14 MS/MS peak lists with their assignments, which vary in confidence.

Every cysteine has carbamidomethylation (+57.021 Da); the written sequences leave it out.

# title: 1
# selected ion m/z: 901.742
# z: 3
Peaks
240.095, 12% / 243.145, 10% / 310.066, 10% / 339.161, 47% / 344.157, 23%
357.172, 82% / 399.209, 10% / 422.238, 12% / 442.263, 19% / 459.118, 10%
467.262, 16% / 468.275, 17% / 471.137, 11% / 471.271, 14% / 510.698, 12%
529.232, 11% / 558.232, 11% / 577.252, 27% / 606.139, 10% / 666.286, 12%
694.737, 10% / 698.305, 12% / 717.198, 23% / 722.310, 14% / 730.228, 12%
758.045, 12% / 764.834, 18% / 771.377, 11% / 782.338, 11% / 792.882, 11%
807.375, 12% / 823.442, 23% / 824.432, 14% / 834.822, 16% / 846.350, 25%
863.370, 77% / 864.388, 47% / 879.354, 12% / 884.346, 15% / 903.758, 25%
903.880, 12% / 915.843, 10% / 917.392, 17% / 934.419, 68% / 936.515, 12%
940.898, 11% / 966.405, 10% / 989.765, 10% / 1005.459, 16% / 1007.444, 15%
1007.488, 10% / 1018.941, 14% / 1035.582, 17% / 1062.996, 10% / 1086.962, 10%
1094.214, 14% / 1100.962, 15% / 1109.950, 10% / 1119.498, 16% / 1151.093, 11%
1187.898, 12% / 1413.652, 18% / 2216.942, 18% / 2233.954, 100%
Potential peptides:
- EQVLPAGQIVNCDCNAAGTQGNACR (confidence 90%)
Interpreted peaks:
| m/z | ion |
|---|---|
| 240.095 | b2-H2O |
| 339.161 | b3-H2O |
| 344.157 | internal GTQG |
| 357.172 | b3 |
| 467.262 | internal PAGQI |
| 577.252 | y5 |
| 823.442 | b8 |
| 834.822 | y15++ |
| 846.350 | y8-NH3 |
| 863.370 | y8 |
| 884.346 | y16++ |
| 917.392 | y9-NH3 |
| 934.419 | y9 |
| 936.515 | b9 |
| 940.898 | y17++ |
| 1005.459 | y10 |
| 1035.582 | b10 |
| 1119.498 | y11 |
| 2216.942 | y21-NH3 |
| 2233.954 | y21 |

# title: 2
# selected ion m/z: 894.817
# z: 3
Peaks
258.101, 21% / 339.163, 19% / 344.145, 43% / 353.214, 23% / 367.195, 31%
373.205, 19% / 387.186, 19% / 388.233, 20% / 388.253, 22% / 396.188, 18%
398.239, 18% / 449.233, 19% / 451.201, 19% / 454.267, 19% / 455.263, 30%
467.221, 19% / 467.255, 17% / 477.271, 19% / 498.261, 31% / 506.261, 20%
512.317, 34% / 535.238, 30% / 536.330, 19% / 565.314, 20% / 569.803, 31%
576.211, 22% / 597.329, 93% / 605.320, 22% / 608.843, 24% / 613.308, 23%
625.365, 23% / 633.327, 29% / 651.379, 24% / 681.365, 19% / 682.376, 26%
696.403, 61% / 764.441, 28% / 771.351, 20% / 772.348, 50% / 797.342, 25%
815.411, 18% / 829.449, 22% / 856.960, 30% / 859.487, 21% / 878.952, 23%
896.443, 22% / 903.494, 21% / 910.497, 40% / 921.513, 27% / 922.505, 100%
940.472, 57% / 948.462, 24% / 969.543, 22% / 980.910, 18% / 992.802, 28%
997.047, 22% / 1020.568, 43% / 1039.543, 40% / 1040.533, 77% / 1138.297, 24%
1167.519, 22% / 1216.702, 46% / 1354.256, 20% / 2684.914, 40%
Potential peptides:
- ALVQNAVVDEVAQEPVVSALDFLQK (confidence 90%)
Interpreted peaks:
| m/z | ion |
|---|---|
| 344.145 | internal VDE |
| 387.186 | internal SALD |
| 388.253 | y3 |
| 454.267 | internal PVVSA |
| 455.263 | internal LVQN |
| 597.329 | b6 |
| 608.843 | y11++ |
| 633.327 | y5-NH3 |
| 696.403 | b7 |
| 903.494 | y8-H2O |
| 910.497 | b9 |
| 921.513 | y8 |
| 1020.568 | y9 |
| 1039.543 | b10 |
| 1216.702 | y11 |

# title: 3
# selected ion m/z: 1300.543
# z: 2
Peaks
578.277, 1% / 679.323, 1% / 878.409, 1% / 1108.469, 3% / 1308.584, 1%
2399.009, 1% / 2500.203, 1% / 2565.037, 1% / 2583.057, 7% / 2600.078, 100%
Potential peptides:
- NSAGQAECSCQVTVDDAQTSENTK (confidence 90%)
Interpreted peaks:
| m/z | ion |
|---|---|
| 578.277 | y5 |
| 679.323 | y6 |
| 878.409 | y8 |
| 1108.469 | y10 |
| 1308.584 | y12 |
| 2399.009 | y22 |
| 2600.078 | precursor |

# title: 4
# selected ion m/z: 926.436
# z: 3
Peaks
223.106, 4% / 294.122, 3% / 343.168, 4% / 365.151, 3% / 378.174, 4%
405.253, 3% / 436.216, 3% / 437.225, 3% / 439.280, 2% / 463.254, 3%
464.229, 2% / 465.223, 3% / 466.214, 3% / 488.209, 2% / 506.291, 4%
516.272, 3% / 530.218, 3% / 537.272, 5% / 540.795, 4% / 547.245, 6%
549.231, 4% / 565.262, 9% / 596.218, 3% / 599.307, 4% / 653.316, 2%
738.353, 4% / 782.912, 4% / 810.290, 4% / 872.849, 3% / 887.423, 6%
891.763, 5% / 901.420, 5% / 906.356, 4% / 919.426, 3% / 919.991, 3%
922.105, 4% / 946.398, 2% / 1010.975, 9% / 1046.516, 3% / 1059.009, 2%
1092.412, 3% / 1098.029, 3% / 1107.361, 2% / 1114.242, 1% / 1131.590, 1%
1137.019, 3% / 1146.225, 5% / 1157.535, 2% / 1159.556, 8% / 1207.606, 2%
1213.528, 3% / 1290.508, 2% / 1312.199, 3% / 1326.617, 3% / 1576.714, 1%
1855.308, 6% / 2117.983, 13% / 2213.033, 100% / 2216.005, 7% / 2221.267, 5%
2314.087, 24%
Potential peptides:
- SYNVTPPPIEESHPYFHEIYSDR (confidence 90%)
Interpreted peaks:
| m/z | ion |
|---|---|
| 223.106 | a2 |
| 365.151 | b3 |
| 405.253 | internal PPPI |
| 547.245 | b5-H2O |
| 565.262 | b5 |
| 653.316 | y5 |
| 901.420 | y7-H2O |
| 919.426 | y7 |
| 1098.029 | y18-H2O++ |
| 1157.535 | y19++ |
| 1326.617 | y10 |
| 2213.033 | y18 |
| 2314.087 | y19 |

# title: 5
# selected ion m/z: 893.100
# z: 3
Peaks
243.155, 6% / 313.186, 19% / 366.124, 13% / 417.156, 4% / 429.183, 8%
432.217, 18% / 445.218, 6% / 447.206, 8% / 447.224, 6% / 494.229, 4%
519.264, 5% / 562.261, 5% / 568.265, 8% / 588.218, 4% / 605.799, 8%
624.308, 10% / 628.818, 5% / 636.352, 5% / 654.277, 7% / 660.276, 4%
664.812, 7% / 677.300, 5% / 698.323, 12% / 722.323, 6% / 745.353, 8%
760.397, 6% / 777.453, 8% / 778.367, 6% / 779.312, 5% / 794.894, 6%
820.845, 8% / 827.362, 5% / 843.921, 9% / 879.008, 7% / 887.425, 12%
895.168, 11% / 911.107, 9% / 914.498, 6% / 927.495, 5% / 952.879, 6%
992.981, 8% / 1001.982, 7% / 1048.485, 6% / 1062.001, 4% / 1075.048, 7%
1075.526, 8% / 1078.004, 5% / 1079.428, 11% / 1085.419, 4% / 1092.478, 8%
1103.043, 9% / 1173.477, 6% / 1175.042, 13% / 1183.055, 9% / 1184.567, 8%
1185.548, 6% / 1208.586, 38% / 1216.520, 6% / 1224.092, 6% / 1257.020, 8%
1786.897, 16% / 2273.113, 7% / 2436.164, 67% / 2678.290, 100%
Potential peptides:
- LQACGFNTVTTYIPWNLHEQER (confidence 90%)
Interpreted peaks:
| m/z | ion |
|---|---|
| 313.186 | b3 |
| 417.156 | internal QACG |
| 432.217 | y3 |
| 660.276 | b6-NH3 |
| 677.300 | b6 |
| 698.323 | y5 |
| 843.921 | y13++ |
| 887.425 | precursor-NH3+++ |
| 1103.043 | y18++ |
| 1183.055 | y19++ |
| 1208.586 | y9 |
| 2436.164 | y20 |

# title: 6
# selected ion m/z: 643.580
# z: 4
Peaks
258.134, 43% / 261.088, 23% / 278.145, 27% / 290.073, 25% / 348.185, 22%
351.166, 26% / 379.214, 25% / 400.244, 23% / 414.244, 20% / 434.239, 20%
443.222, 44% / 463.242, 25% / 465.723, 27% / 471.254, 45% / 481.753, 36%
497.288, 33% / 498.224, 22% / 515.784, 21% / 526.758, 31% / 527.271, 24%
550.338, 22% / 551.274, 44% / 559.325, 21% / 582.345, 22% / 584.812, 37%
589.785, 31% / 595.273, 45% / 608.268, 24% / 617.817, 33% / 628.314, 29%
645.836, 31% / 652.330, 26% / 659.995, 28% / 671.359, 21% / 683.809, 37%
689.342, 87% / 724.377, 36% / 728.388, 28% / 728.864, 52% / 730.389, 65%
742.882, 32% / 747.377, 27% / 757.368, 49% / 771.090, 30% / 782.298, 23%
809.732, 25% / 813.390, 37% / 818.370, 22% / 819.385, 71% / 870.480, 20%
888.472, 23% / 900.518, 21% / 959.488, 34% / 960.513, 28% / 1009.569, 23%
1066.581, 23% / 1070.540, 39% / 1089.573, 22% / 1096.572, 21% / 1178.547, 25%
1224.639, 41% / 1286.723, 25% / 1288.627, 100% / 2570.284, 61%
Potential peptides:
- [Acetyl]-AM[Oxidation]KAVCVLKGDGPVQGTIHFEQK (confidence 85%)
Interpreted peaks:
| m/z | ion |
|---|---|
| 261.088 | b2 |
| 443.222 | y7-NH3++ |
| 471.254 | y8-H2O++ |
| 551.274 | y4 |
| 584.812 | y10-H2O++ |
| 728.388 | y20+++ |
| 742.882 | b14++ |
| 771.090 | y21+++ |
| 818.370 | b7 |
| 959.488 | y8 |
| 1070.540 | y9-NH3 |
| 1224.639 | b12-CH4SO |
| 1288.627 | b12 |

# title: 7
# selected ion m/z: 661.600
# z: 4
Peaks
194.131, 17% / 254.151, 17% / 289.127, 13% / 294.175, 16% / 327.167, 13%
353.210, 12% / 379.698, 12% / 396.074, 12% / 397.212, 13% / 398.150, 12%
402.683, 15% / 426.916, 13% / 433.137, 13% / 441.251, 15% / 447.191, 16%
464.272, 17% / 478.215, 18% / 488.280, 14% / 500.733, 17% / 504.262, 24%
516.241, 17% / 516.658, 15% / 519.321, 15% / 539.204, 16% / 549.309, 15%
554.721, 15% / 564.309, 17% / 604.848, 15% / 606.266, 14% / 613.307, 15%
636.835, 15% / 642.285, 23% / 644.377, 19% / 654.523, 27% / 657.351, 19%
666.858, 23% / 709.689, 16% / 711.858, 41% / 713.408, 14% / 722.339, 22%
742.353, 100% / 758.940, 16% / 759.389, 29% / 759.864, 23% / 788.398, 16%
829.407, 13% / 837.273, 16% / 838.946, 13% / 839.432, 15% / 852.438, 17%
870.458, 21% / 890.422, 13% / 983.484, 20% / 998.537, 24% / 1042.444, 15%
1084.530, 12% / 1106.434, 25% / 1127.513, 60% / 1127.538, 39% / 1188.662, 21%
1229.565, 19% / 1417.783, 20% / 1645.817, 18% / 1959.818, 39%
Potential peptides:
- KECIKEPIKPPPVPCKPTHMEK (confidence 90%)
Interpreted peaks:
| m/z | ion |
|---|---|
| 398.150 | internal HME |
| 657.351 | precursor-NH3++++ |
| 742.353 | y6 |
| 758.940 | b13++ |
| 759.389 | y13++ |
| 788.398 | b6 |
| 852.438 | y7-H2O |
| 870.458 | y7 |
| 998.537 | b8 |
| 1127.538 | y9 |
| 1417.783 | b12 |

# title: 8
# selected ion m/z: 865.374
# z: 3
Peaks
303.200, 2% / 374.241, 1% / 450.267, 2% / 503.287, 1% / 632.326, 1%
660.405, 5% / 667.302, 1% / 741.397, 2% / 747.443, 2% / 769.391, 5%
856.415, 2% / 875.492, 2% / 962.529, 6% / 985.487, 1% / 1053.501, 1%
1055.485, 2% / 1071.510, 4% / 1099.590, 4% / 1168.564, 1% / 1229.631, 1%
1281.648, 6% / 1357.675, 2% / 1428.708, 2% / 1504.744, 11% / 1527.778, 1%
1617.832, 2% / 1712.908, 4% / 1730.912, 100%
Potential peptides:
- VTYMVHDFEEGGGVAM[Oxidation]GMYNQDK (confidence 25%)
- VTYMVHDFEEGGGVAMGM[Oxidation]YNQDK (confidence 20%)
- VTYM[Oxidation]VHDFEEGGGVAMGMYNQDK (confidence 15%)
These differ only in where the modification sits.
Interpreted peaks (top candidate):
| m/z | ion |
|---|---|
| 667.302 | y5 |

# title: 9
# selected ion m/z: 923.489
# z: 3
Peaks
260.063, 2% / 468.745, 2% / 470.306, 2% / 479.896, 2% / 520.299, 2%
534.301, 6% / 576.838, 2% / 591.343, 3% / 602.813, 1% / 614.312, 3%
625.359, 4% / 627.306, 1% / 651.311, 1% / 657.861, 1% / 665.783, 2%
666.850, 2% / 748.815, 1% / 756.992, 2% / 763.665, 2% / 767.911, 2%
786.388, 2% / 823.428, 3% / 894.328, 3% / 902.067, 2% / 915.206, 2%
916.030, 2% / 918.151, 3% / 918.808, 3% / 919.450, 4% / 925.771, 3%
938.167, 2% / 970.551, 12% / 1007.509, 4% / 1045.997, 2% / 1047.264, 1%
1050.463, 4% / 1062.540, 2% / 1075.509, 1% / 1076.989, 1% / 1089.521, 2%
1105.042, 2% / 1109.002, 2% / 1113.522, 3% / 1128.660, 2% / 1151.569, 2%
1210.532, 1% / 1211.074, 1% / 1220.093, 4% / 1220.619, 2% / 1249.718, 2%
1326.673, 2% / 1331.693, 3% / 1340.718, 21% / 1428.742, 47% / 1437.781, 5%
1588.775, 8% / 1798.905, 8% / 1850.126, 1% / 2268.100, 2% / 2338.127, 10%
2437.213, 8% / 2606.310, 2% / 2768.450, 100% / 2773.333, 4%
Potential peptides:
- KVKNNLCLPICPPNIESMEILGTK (confidence 90%)
Interpreted peaks:
| m/z | ion |
|---|---|
| 470.306 | b4 |
| 534.301 | b9++ |
| 767.911 | b13++ |
| 786.388 | y14-NH3++ |
| 970.551 | b8 |
| 1007.509 | y9 |
| 1331.693 | y12 |
| 1340.718 | b11 |
| 1428.742 | y13 |
| 1437.781 | b12 |
| 1588.775 | y14 |
| 1798.905 | y16 |
| 2768.450 | precursor |

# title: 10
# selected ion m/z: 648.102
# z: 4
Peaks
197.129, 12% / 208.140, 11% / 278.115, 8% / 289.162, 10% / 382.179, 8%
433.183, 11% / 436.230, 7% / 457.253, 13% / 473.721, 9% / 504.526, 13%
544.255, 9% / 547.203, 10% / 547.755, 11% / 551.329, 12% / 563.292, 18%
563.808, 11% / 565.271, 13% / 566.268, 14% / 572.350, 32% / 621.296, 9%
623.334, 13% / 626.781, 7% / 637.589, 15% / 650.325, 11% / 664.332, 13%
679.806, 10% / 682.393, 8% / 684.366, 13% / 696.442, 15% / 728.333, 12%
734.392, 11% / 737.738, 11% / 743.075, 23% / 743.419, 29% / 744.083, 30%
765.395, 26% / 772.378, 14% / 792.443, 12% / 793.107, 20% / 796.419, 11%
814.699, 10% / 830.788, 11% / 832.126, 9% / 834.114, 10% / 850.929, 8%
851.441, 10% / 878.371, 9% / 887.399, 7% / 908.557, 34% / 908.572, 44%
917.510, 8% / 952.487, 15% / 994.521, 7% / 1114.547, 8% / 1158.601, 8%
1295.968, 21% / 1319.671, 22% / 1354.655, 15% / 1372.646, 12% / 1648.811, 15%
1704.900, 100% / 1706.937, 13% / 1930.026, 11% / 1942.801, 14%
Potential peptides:
- TNFFGTRDVCKELLPLIKPQGR (confidence 90%)
Interpreted peaks:
| m/z | ion |
|---|---|
| 457.253 | y4 |
| 696.442 | y12++ |
| 728.333 | b12++ |
| 743.075 | y19+++ |
| 744.083 | b19+++ |
| 908.572 | y8 |
| 994.521 | b17-NH3++ |

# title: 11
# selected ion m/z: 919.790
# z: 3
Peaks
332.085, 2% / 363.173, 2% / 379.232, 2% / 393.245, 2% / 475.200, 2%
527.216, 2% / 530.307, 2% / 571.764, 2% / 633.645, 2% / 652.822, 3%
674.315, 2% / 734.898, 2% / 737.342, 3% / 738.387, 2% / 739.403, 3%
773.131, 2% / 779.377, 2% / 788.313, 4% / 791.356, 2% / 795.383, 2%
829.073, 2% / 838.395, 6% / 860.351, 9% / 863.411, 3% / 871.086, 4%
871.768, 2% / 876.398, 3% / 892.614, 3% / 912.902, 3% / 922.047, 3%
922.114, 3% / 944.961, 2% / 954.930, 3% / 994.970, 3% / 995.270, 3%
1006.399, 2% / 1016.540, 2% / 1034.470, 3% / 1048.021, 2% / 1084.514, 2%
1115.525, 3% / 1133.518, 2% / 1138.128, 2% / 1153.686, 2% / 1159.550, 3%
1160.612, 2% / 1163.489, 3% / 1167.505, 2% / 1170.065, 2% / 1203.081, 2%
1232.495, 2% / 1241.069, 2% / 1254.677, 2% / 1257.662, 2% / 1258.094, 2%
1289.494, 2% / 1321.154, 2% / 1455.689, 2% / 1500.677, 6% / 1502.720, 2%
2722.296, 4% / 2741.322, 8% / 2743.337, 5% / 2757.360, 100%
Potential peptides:
- KDWNSNDYLHLNPQNFQIHFVK (confidence 90%)
Interpreted peaks:
| m/z | ion |
|---|---|
| 393.245 | y3 |
| 527.216 | b4-NH3 |
| 530.307 | y4 |
| 860.351 | b7 |
| 863.411 | b14++ |
| 1006.399 | b8-NH3 |
| 1160.612 | y9 |
| 1257.662 | y10 |
| 1500.677 | b12 |

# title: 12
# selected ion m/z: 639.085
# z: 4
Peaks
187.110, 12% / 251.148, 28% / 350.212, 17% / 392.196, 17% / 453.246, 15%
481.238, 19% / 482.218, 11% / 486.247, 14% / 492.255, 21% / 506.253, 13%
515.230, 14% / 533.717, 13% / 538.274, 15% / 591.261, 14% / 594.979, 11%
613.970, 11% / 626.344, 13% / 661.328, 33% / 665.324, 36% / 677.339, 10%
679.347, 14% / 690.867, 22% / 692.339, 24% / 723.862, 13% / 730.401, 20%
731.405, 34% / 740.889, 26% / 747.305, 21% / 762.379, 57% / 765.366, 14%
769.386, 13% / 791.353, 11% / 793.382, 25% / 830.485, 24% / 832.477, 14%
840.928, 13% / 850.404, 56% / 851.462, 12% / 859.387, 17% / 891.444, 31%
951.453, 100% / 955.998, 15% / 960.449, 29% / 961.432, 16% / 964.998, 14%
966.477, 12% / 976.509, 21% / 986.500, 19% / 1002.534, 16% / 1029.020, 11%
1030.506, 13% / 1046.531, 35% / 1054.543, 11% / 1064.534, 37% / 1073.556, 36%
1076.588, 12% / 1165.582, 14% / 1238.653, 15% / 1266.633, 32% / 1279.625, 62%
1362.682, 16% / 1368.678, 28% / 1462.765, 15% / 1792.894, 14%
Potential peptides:
- IHVFQFARPPGETPTLTHETFK (confidence 90%)
Interpreted peaks:
| m/z | ion |
|---|---|
| 251.148 | b2 |
| 350.212 | b3 |
| 453.246 | internal TLTH |
| 481.238 | internal LTHE |
| 506.253 | y4-H2O |
| 661.328 | y5 |
| 740.889 | b13++ |
| 762.379 | y6 |
| 769.386 | y14-NH3++ |
| 955.998 | y17-H2O++ |
| 964.998 | y17++ |
| 976.509 | y8 |
| 1029.020 | y18++ |
| 1073.556 | y9 |
| 1362.682 | b12-NH3 |
| 1462.765 | b13-H2O |

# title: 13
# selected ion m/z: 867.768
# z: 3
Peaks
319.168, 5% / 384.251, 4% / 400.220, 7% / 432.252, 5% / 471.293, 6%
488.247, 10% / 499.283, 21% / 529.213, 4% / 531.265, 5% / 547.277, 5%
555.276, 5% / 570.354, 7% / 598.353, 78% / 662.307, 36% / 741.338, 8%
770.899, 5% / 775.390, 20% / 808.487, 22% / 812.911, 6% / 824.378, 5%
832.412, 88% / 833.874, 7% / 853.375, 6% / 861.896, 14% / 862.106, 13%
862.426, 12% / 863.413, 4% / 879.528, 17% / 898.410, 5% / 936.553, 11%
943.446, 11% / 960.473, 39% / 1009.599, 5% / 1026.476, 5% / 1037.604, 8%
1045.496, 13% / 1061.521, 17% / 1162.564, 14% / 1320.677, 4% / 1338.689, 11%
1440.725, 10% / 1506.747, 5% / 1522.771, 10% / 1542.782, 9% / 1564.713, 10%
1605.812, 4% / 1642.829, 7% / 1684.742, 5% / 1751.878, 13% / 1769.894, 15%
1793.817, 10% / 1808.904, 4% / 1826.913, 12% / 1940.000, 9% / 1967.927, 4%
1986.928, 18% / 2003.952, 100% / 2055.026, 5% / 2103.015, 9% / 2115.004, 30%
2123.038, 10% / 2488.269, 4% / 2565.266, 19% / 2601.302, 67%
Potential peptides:
- ELELLAQPMELASSEEVQMQLGR (confidence 35%)
- YFDSFGDLSSASAIMGNAKVKAHGK (confidence 25%)
The evidence is split between these peptides.
Interpreted peaks (top candidate):
| m/z | ion |
|---|---|
| 570.354 | a5 |
| 598.353 | b5 |
| 862.106 | precursor-NH3+++ |
| 1320.677 | b12-H2O |
| 1338.689 | b12 |
| 1986.928 | y18-NH3 |
| 2003.952 | y18 |
| 2601.302 | precursor |

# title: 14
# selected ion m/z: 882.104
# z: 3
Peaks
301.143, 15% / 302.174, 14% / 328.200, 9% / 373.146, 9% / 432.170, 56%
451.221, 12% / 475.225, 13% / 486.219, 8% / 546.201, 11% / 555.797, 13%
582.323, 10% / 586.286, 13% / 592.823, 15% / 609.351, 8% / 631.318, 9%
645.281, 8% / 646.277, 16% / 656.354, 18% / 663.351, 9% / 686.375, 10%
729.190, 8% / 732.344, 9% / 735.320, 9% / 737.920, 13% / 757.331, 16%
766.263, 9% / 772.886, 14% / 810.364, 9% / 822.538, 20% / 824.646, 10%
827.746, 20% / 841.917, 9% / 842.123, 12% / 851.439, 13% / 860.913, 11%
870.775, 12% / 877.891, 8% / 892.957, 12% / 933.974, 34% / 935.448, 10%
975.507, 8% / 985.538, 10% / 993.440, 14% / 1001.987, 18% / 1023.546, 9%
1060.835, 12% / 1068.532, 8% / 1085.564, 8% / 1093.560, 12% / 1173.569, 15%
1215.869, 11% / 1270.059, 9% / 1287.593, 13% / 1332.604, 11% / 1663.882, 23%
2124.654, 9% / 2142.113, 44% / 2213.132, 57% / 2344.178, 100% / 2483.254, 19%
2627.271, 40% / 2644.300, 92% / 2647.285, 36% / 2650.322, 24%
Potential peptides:
- YHMAYLSDGAWSPVRPAVFFTTK (confidence 50%)
- PGIDRQSSHSDLGPSPPTALPSSANR (confidence 5%)
The evidence is split between these peptides.
Interpreted peaks (top candidate):
| m/z | ion |
|---|---|
| 432.170 | b3 |
| 663.351 | internal PAVFFT |
| 827.746 | y22+++ |
| 1663.882 | y15 |
| 2142.113 | y19 |
| 2213.132 | y20 |
| 2344.178 | y21 |
| 2644.300 | precursor |

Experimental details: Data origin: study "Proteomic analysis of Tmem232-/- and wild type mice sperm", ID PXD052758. The sample under study is from Mus musculus. The protease here was trypsin. Which instrument? timsTOF Pro. Fragments with a clear isotope pattern were recalculated as singly charged ions.